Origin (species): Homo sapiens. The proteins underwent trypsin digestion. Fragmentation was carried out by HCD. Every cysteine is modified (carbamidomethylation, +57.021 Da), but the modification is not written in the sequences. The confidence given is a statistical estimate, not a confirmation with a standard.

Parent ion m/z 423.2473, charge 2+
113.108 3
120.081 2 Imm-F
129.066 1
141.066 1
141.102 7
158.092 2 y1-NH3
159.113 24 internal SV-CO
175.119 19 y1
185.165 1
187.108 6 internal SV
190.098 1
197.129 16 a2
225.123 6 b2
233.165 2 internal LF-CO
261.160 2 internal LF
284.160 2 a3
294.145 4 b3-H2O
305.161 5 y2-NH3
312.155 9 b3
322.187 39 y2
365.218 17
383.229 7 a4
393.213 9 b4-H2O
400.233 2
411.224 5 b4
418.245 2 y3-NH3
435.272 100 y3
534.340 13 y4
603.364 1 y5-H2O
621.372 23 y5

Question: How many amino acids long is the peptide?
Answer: The peptide is 7 residues long.

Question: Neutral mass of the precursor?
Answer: The calculation (m/z − 1.00728) × 2 returns 844.480 Da.

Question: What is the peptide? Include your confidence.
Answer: [-17.0265]-QLSVLFR
Est. probability: 99%

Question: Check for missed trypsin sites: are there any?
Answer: No site was missed.

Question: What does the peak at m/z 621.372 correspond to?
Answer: The ion observed at m/z 621.372 is y5. It represents the last 5 residues (SVLFR), charge 1+.